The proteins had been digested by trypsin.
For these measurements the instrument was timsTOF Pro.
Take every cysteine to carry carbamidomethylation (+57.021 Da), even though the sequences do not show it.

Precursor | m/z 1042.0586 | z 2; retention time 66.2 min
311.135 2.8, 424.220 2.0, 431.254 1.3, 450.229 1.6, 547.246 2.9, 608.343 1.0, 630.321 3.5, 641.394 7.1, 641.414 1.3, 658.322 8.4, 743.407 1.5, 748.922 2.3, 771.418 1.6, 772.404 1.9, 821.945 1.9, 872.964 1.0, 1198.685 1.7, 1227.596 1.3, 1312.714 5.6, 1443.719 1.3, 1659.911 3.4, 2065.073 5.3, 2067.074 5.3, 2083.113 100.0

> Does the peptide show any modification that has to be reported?
No, none.

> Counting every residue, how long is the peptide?
19 residues in total.

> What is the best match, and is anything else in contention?
FYIYAINGGVESKPLVGQK [99%]

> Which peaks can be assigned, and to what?
ion	m/z
precursor	2083.113
b5	658.322
y6	641.394
y13	1312.714
a5	630.321
y16	1659.911
b2	311.135
y15²⁺	748.922
b3	424.220
y16-NH3²⁺	821.945
y12	1198.685
b6	771.418
a6	743.407
b11	1227.596
y4	431.254

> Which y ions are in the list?
y4, y6, y12, y13, y15 and y16.

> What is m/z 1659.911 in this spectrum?
m/z 1659.911 is due to y16, that is, the last 16 residues (YAINGGVESKPLVGQK), charge 1+.

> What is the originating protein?
Fibronectin (fn1b, A0A8C9ZX75, Sander lucioperca), residues 950 to 968.